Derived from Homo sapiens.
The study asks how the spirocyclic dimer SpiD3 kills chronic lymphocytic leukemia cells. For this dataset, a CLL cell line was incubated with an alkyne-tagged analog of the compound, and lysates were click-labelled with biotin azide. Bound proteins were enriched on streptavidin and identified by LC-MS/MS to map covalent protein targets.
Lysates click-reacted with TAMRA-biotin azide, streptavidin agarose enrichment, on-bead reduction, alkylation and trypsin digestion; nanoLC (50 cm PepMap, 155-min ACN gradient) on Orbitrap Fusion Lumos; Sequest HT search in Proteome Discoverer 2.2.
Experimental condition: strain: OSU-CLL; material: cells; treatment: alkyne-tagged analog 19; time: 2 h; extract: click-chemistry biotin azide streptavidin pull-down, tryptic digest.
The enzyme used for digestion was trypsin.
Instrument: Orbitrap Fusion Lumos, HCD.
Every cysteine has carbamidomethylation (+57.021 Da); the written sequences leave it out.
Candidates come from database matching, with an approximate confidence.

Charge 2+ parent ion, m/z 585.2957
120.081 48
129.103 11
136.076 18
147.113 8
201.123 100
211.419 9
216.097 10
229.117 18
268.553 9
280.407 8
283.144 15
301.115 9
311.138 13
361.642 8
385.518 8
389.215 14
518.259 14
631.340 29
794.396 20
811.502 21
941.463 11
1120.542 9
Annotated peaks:
- 120.081: immonium F
- 129.103: y1-H2O
- 136.076: immonium Y
- 147.113: y1
- 201.123: a2
- 229.117: b2
- 283.144: internal-FY-CO
- 311.138: internal-FY
- 389.215: y3
- 518.259: y4
- 631.340: y5
- 794.396: y6
- 941.463: y7
Peptide candidates:
#1 DIFYIENQK 0.99
Modified residues: none | Chemical formula: C54H80N12O17 | Calculated monoisotopic mass: 1168.5764 Da | Explained intensity: 78% | Bond coverage: 6 of 8 | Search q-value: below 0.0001 | Organism: Homo sapiens | Neutral mass: 1168.577 Da